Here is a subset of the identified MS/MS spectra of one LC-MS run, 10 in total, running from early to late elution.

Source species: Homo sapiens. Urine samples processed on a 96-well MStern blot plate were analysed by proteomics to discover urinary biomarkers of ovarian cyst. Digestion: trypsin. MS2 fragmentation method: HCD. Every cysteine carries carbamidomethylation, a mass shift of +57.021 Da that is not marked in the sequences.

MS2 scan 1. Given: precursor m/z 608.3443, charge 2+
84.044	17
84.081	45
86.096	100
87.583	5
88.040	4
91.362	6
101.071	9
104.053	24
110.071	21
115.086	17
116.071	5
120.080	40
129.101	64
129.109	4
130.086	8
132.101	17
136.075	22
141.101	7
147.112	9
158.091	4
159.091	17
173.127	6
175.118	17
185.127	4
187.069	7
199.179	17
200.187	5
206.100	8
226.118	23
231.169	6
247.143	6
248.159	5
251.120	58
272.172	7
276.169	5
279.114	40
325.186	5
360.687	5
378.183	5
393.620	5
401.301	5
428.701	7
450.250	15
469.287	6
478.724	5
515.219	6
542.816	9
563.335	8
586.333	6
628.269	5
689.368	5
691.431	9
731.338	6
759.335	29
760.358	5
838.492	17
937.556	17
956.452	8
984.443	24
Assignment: MFVFKITTTK (0.99)
Neutral mass: 1214.674 Da
Ion assignments:
86.10	imm. L/I
129.10	y1-H2O
251.12	a2
84.08	imm. K-NH3
279.11	b2
120.08	imm. F
104.05	imm. M
838.49	y7
937.56	y8
450.25	y4
147.11	y1
542.82	y9++
691.43	y6
563.34	y5
130.09	y1-NH3
247.14	int(FV)
469.29	y8++
378.18	b3
276.17	int(FK)
248.16	y2

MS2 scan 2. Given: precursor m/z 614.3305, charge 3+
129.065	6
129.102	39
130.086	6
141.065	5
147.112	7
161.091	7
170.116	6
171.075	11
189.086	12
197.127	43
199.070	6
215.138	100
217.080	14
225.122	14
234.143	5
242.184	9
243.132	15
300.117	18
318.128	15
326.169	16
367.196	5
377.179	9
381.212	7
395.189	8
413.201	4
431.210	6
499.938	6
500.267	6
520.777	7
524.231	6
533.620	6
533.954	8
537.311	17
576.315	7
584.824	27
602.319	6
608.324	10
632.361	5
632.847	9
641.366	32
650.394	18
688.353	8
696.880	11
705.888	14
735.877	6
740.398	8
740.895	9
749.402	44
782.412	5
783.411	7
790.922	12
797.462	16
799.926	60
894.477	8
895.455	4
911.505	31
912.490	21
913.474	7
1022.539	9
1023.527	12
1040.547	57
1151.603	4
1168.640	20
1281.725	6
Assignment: ELTSELKENFIRFSK (0.99)
Neutral mass: 1839.970 Da
Ion assignments:
215.14	a2
799.93	y13++
1040.55	y8
749.40	y12++
129.10	y1-H2O
641.37	y10++
911.51	y7
584.82	y9++
1168.64	y9
300.12	int(TSE-H2O)
650.39	y5
537.31	y4
326.17	b3-H2O
797.46	y6
318.13	int(TSE)
243.13	b2
705.89	y11++
217.08	int(SE)
225.12	b2-H2O
1023.53	y8-NH3
790.92	y13-H2O++
189.09	int(TS)
696.88	y11-H2O++
171.08	int(TS-H2O)
608.32	prec-H2O+++
632.85	y10-NH3++
740.90	y12-NH3++
1022.54	y8-H2O
242.18	int(LK)
533.95	y13+++ iso1
740.40	y12-H2O++
894.48	y7-NH3
520.78	y8++
161.09	int(TS-CO)
576.32	y9-NH3++
147.11	y1
381.21	y3
130.09	y1-NH3
533.62	y13+++
199.07	int(SE-H2O)
1281.73	y10
431.21	b4
500.27	int(ELKE)
499.94	y12+++
234.14	y2
632.36	y10-H2O++
413.20	b4-H2O

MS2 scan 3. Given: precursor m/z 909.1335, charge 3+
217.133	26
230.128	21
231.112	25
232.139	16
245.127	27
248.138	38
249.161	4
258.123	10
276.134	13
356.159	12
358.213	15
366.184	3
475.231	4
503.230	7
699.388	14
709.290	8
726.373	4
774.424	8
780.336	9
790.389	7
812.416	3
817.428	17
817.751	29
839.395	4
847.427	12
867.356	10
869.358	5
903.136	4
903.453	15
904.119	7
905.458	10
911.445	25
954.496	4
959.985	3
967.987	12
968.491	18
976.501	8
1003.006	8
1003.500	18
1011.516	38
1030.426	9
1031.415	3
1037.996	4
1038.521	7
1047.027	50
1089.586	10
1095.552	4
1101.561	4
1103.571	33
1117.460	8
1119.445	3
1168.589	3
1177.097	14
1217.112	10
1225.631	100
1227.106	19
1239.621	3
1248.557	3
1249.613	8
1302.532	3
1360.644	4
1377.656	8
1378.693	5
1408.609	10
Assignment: QFPFLASIQNQGRHFCGGALIHAR (0.90)
Neutral mass: 2724.379 Da
Ion assignments:
1225.63	y22++
1047.03	y19++
1011.52	y18++
248.14	a2
1103.57	y20++
245.13	int(FP)
217.13	int(FP-CO)
911.45	y16++
1003.50	y18-NH3++ iso1
968.49	y17++ iso1
817.43	y22+++
358.21	int(PFL)
903.45	prec-NH3+++
1177.10	y21++
276.13	b2
356.16	b3-NH3
967.99	y17++
847.43	y15++
258.12	b2-H2O
1217.11	y22-NH3++
1003.01	y18-NH3++
503.23	b4-NH3
1038.52	y19-NH3++
1101.56	y10
954.50	y9
903.14	prec-H2O+++
726.37	y13++
366.18	y3-NH3
1168.59	y21-NH3++

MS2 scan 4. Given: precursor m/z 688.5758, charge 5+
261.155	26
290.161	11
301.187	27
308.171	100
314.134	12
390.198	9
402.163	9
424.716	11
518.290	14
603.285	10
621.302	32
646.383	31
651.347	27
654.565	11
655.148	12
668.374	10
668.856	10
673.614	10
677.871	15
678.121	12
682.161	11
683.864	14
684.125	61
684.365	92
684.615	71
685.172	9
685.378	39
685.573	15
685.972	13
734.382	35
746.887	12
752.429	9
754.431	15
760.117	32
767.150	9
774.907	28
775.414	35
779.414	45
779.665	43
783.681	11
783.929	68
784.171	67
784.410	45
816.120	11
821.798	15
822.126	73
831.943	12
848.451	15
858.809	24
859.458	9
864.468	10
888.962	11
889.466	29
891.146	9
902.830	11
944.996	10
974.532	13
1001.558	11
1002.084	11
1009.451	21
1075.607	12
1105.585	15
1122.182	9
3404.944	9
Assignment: LGHPDTLNQGEFKELVRKDLQNFLKKENK (0.90)
Neutral mass: 3437.843 Da
Ion assignments:
308.17	b3
734.38	b7
621.30	b6
646.38	y5
261.16	y2
821.80	y20+++
518.29	y4
974.53	b25+++
314.13	int(PDT)
424.72	b8++
1001.56	y16++
290.16	b3-H2O
603.29	b6-H2O
864.47	y21+++
685.17	prec-NH3^5
390.20	y3

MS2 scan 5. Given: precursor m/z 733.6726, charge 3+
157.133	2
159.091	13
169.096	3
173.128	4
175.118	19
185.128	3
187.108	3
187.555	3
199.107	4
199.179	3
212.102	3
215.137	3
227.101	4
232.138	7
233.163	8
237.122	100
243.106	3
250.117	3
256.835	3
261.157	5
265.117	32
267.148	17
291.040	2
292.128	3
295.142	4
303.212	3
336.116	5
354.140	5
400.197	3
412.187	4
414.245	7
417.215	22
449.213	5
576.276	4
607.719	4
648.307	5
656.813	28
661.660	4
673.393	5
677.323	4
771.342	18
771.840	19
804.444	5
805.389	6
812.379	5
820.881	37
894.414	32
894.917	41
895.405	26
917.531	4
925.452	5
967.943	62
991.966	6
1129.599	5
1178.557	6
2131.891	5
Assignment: TYFFVNDQFWRYDNQR (0.90)
Neutral mass: 2197.996 Da
Ion assignments:
237.12	a2
967.94	y14++
894.92	y13++ iso1
820.88	y12++
894.41	y13++
265.12	b2
656.81	y9++
417.22	y3
771.84	y11++ iso1
175.12	y1
771.34	y11++
267.15	int(FF-CO)
159.09	imm. W
812.38	y12-NH3++
648.31	y9-NH3++
295.14	int(FF)
412.19	b3
400.20	y3-NH3
243.11	int(NQ)

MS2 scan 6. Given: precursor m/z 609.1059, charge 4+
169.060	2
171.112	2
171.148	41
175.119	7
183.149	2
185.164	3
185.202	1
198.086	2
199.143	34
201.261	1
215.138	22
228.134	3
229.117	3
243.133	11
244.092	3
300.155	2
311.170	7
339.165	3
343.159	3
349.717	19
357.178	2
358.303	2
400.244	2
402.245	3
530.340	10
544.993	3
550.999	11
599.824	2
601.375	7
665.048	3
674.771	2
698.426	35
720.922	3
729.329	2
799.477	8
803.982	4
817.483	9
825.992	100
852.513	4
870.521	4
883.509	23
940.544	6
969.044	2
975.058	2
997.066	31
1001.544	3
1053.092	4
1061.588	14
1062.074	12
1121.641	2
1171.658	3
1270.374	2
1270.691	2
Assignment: VVLEGGIDPILRGLMATPAKLNR (0.99)
Neutral mass: 2432.394 Da
Ion assignments:
825.99	y15++
171.15	a2
698.43	y6
199.14	b2
997.07	y19++
883.51	y16++
215.14	int(LE-CO)
349.72	y6++
1061.59	y20++
551.00	y15+++
243.13	int(LE)
530.34	y4
817.48	y15-NH3++
799.48	y7
601.38	y5
175.12	y1
870.52	y8
852.51	y8-H2O
665.05	y19+++
229.12	int(ID)
1001.54	y9
1171.66	y11
244.09	int(EGG)
402.25	y3
720.92	y13++
228.13	int(LN)
343.16	int(GGID)
1121.64	b22-NH3++
357.18	int(LEGG)
300.16	int(LEG)
400.24	y7++
171.11	int(GI)

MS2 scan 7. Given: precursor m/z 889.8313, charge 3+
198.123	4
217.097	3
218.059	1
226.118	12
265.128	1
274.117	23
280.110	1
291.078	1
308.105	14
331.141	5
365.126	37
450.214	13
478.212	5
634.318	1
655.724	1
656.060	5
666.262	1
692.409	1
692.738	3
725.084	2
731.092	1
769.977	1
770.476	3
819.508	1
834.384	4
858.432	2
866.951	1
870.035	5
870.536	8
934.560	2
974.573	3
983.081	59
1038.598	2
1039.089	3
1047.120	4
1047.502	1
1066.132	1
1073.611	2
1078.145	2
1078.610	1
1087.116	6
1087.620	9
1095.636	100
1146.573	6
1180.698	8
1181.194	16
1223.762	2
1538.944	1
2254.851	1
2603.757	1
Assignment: FCGLPQPETVGQLGTVLRNLKLAR (0.90)
Neutral mass: 2666.472 Da
Ion assignments:
1095.64	y20++
983.08	y18++
365.13	b3
1181.19	y22++ iso1
308.11	b2
450.21	a4
226.12	int(PQ)
1087.62	y20-NH3++ iso1
870.54	y16++ iso1
1180.70	y22++
1087.12	y20-NH3++
870.04	y16++
331.14	int(CGL)
478.21	b4
1047.12	y19++
198.12	int(PQ-CO)
974.57	y18-NH3++
1038.60	y19-NH3++
934.56	y17++
1223.76	y11-NH3
769.98	y14++
218.06	int(CG)
280.11	a2
819.51	y15++
1538.94	y14

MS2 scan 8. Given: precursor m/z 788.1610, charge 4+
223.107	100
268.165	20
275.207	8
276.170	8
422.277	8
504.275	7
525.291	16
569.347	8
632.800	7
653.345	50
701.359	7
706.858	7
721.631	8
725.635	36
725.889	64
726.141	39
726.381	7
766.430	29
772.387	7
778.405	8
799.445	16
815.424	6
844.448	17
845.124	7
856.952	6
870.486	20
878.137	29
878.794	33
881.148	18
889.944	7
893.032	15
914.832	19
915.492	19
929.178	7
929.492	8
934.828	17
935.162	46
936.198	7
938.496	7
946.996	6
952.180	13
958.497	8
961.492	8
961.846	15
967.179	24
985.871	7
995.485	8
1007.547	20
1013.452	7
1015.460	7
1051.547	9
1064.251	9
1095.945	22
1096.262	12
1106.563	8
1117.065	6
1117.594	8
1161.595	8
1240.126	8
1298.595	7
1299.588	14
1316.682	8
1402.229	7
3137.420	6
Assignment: SYPGLTSYLVRVVSTNYNQHAMVFFKK (0.90)
Neutral mass: 3148.615 Da
Ion assignments:
223.11	a2
725.89	y25++++ iso1
935.16	y24+++ iso1
726.14	y25++++ iso2
725.64	y25++++
878.14	y22+++
967.18	y25+++
268.17	int(PGL)
1007.55	y8
870.49	y7
934.83	y24+++
844.45	y21+++
799.45	y6
275.21	y2
422.28	y3
569.35	y4
1316.68	y22++
504.28	y8++
706.86	y11++
815.42	y20+++

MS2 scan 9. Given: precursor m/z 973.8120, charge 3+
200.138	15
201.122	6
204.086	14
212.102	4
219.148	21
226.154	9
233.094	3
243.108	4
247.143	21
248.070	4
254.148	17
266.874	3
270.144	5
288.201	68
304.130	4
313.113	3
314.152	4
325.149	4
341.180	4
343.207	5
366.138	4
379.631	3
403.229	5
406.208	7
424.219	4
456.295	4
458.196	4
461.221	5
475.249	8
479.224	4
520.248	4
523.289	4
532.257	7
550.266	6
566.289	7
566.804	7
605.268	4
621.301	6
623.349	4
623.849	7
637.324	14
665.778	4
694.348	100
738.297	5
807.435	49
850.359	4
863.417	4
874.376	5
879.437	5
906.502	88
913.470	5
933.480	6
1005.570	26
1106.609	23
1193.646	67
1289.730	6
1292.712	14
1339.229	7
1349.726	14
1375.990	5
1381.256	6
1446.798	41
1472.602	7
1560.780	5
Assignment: FVMTAASCFQSQNPGVSTVVLGAYDLR as its M+1 isotope (0.90)
Neutral mass: 2918.414 Da (M+1 peak)
Ion assignments:
694.35	y6
906.50	y8
288.20	y2
1193.65	y11
807.44	y7
1446.80	y14
1005.57	y9
1106.61	y10
247.14	b2
219.15	a2
254.15	int(PGV)
1292.71	y12
637.32	y5
1349.73	y13
532.26	b5-H2O
1472.60	b13
566.29	y4
621.30	b6
550.27	b5
201.12	int(TV)
403.23	y3
461.22	b4-H2O
458.20	int(QSQN)
243.11	int(QN)
850.36	b8-H2O
479.22	b4
341.18	int(PGVS)
304.13	int(MTA)
248.07	int(SC)
212.10	int(NP)
233.09	int(MT)

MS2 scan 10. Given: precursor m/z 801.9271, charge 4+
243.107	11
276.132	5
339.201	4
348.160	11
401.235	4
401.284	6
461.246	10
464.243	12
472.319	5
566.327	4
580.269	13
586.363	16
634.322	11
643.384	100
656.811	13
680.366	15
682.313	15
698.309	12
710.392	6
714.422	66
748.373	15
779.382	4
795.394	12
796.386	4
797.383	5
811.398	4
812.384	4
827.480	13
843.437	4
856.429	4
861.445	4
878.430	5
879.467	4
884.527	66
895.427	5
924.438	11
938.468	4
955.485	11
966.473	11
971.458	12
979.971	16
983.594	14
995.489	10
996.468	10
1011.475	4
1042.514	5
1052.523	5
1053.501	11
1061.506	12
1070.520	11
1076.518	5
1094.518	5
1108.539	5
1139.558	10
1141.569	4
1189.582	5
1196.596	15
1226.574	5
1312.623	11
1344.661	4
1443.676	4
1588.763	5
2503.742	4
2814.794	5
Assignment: VPLQQNFQDNQFQGKWYVVGLAGNAILR as its M+1 isotope (0.90)
Neutral mass: 3203.679 Da (M+1 peak)
Ion assignments:
643.38	y6
714.42	y7
884.53	y9
979.97	b16++
586.36	y5
680.37	b6
983.59	y10
1061.51	b17++
971.46	b16-NH3++
1070.52	b9
243.11	int(QN)
1053.50	b9-NH3
1312.62	b11
955.49	b8
461.25	int(FQGK)
401.28	y3
472.32	y4
878.43	b15-NH3++
276.13	int(FQ)
566.33	b5
339.20	int(PLQ)
938.47	b8-NH3